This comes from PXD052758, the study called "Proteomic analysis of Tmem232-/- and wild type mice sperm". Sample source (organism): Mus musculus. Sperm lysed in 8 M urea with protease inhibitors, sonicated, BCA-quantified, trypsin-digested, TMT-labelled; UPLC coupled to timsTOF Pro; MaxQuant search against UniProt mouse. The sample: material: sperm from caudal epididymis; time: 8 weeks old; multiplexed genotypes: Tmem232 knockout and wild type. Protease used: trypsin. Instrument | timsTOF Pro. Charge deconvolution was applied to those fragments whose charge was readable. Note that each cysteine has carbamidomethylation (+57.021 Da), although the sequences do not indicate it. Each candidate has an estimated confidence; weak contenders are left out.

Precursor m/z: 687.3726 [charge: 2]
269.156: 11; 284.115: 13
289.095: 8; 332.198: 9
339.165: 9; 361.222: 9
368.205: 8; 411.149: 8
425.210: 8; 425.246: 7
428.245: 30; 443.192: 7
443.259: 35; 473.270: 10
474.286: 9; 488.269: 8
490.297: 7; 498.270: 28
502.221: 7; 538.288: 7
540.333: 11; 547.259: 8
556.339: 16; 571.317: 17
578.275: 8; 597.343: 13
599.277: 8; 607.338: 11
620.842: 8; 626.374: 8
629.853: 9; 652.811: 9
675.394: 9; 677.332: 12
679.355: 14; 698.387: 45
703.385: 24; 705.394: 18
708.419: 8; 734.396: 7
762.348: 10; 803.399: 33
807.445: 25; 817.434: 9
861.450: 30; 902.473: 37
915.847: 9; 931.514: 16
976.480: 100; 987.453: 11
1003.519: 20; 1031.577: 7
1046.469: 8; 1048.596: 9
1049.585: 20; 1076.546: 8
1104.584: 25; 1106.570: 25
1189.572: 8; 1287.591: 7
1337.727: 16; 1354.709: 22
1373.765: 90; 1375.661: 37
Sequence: GLVTTVSCKPPSK (90%)
Calculated mass: 1372.7384 Da | Error: -5.7 ppm | Bond coverage: 6 of 12 | Source protein: Stabilizer of axonemal microtubules 1 (Saxo1, B1AXP3) | Measured neutral mass: 1372.731 Da | Order not fixed by the main ion series: G1-V3, S7-C8, P10-K13
Assigned peaks: 428.245 y4, 556.339 y5, 803.399 y7, 902.473 y8, 1003.519 y9, 1104.584 y10